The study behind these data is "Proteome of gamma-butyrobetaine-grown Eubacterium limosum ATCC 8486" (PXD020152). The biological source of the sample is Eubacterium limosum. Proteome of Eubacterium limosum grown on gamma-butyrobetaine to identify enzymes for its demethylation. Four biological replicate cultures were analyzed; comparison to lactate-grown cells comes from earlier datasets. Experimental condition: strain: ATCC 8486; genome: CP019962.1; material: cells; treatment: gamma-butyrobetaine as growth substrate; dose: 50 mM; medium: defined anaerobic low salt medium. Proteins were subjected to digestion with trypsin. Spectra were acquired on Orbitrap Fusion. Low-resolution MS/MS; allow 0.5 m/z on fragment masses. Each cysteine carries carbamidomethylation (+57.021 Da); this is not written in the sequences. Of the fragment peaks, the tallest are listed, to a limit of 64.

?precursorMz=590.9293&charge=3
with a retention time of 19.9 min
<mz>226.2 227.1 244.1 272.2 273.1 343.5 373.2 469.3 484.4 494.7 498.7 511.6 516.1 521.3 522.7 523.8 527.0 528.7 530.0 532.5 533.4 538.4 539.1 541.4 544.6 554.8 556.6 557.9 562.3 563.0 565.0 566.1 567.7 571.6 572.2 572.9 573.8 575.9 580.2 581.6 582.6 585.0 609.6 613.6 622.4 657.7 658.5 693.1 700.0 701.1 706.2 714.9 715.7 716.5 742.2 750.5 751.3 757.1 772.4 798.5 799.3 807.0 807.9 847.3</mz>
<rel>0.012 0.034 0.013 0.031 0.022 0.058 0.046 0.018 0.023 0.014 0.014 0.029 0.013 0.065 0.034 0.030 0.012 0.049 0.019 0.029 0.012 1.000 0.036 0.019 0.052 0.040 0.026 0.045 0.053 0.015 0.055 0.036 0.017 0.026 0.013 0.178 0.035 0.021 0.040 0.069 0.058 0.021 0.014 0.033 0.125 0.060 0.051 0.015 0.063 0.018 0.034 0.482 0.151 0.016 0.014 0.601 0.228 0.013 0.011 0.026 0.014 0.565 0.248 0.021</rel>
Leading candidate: SALANAENNHNM[Oxidation]DPEK, probability 0.90
Modifications: oxidation on M12; Formula: C70H111N23O29S; Matched intensity: 57%; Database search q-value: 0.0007; Source protein: Large ribosomal subunit protein uL22 (rplV, A0A0U3FCC7); Measured neutral mass: 1769.766 Da; Residues the ladder does not order: S1-A2, N5-A6, N8-D13, P14-K16
Explained peaks: b4 (343.5), b6 (528.7), y14(3+) (538.4), y10(2+) (622.4), b7 (657.7), b13(2+) (700.0), y12(2+) (714.9), y13(2+) (750.5), y14(2+) (807.0)